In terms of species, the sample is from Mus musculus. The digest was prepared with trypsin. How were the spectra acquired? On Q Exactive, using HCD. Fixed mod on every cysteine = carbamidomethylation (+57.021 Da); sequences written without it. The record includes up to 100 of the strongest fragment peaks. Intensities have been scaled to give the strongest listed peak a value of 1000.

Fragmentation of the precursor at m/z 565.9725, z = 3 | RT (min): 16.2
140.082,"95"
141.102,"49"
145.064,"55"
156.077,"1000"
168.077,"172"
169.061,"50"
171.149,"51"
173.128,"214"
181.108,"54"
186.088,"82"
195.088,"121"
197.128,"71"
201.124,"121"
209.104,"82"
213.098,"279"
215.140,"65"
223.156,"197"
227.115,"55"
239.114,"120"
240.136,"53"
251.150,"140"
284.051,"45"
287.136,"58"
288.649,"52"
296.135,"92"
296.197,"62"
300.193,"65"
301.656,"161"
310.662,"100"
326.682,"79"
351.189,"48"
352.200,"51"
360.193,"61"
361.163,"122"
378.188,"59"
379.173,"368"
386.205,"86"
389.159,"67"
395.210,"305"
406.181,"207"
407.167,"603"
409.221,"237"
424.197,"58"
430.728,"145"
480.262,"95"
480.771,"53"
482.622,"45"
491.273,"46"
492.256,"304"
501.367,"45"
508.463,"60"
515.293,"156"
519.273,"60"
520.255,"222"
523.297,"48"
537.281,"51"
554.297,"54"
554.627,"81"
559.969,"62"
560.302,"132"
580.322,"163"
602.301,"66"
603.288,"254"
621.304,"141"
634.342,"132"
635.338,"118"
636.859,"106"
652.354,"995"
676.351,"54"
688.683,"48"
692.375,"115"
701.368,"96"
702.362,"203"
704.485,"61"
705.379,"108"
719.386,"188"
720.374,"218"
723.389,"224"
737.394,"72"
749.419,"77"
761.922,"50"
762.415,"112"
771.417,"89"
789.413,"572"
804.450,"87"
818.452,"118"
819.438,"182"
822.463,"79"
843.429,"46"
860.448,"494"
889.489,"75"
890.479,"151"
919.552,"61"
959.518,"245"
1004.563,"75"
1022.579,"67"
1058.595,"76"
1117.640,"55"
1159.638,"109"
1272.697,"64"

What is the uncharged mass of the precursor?
In daltons, 1694.896, from (m/z − 1.00728) × 3.

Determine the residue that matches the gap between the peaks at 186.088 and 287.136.
The separation is 101.048, consistent with threonine (T) at residue mass 101.048.

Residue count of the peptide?
Residue count: 16.

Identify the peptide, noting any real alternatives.
QGTHITVVAHSRPVGH
Match probability: 0.99
Runners-up: none

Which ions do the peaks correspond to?
156.077: y_1 | 652.354: y_6 | 407.167: b_4-NH3 | 789.413: y_7 | 860.448: y_8 | 395.210: y_7++ | 213.098: y_2 | 959.518: y_9 | 409.221: y_4 | 520.255: b_5-NH3 | 720.374: b_7-NH3 | 173.128: TV-CO internal | 406.181: b_4-H2O | 223.156: HI-CO internal | 719.386: b_7-H2O | 819.438: b_8-NH3 | 168.077: b_2-H2O | 580.322: y_11++ | 890.479: b_9-NH3 | 430.728: y_8++ | 621.304: b_6-NH3 | 251.150: HI internal | 560.302: precursor-NH3+++ | 634.342: y_6-H2O | 195.088: y_2-H2O | 201.124: TV internal | 239.114: TH internal | 635.338: y_6-NH3 | 818.452: b_8-H2O | 762.415: b_15-NH3++ | 1159.638: y_11 | 636.859: y_12++ | 310.662: b_6-H2O++ | 480.262: y_9++ | 296.135: GTH internal | 386.205: y_7-H2O++ | 209.104: AH internal | 186.088: b_2 | 326.682: y_6++ | 1058.595: y_10 | 889.489: b_9-H2O | 737.394: b_7 | 197.128: PV internal | 215.140: IT internal | 300.193: TVV internal | 559.969: precursor-H2O+++ | 360.193: b_7-H2O++ | 519.273: b_5-H2O | 424.197: b_4 | 287.136: b_3 | 181.108: AH-CO internal | 537.281: b_5 | 352.200: THI internal | 761.922: b_15-H2O++ | 169.061: b_2-NH3 | 843.429: y_8-NH3